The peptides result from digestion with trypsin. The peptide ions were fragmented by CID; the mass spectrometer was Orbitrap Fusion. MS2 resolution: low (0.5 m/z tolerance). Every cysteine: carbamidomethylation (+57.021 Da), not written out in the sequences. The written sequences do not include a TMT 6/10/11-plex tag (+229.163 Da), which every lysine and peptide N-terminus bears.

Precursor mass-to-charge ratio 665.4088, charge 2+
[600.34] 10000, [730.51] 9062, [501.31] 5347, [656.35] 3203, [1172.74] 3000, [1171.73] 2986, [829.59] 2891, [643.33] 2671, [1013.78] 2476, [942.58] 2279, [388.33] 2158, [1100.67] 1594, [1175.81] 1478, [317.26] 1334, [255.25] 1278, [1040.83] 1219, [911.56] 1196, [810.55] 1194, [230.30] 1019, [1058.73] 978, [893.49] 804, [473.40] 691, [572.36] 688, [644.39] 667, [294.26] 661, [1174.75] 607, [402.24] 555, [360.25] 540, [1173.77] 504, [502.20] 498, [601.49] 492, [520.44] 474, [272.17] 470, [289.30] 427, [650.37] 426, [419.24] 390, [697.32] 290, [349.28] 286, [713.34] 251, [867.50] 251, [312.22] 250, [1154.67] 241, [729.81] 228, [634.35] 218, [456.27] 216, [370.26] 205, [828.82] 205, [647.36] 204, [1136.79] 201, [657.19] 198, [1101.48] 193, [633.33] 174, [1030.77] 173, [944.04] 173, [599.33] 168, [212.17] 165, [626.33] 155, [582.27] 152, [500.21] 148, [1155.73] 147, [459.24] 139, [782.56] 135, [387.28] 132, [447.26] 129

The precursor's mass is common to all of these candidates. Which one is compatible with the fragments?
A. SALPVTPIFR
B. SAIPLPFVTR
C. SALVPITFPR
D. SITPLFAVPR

Pick C, SALVPITFPR. b and y ion matches: 9 for A, 7 for B, 17 for C and 5 for D.

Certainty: firm, 99%
Labelled peaks: 255.25 [y2-NH3] | 272.17 [y2] | 289.30 [a1] | 317.26 [b1] | 360.25 [a2] | 370.26 [b2-H2O] | 388.33 [b2] | 402.24 [y3-NH3] | 419.24 [y3] | 473.40 [a3] | 501.31 [b3] | 502.20 [b3 isotope] | 520.44 [y4] | 572.36 [a4] | 600.34 [b4] | 601.49 [b4 isotope] | 656.35 [precursor-H2O++] | 730.51 [y6] | 810.55 [b6] | 829.59 [y7] | 893.49 [b7-H2O] | 911.56 [b7] | 942.58 [y8] | 1013.78 [y9] | 1040.83 [b8-H2O] | 1058.73 [b8]